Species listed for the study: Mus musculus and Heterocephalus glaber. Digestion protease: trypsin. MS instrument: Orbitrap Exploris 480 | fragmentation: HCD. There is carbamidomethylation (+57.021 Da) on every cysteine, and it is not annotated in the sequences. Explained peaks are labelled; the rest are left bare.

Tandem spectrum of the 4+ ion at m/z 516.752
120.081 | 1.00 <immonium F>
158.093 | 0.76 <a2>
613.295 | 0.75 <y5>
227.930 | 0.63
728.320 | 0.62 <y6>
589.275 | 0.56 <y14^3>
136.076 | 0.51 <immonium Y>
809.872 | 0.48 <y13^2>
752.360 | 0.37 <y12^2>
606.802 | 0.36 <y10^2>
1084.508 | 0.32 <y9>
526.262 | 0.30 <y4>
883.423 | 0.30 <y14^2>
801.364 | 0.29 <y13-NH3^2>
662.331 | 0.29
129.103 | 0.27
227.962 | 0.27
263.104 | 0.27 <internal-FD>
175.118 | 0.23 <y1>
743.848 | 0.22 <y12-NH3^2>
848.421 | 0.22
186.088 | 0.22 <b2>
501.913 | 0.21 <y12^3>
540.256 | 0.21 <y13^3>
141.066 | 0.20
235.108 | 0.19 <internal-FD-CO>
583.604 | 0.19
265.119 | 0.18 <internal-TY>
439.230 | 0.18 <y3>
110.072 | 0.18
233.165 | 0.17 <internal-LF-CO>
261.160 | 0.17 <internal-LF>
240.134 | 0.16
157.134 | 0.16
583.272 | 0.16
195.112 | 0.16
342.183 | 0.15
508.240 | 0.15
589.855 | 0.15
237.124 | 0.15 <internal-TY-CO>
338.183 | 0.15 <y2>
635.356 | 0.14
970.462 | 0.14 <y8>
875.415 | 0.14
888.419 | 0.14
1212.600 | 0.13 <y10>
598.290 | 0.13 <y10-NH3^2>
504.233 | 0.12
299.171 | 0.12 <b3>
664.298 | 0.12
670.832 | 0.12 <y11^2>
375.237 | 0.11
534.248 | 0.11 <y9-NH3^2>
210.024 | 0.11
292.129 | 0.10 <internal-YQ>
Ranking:
1. NALFDYQKNNKDSSTYR (prob. 0.99)
Bonds covered: 14 of 16; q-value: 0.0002; Measured neutral mass: 2062.979 Da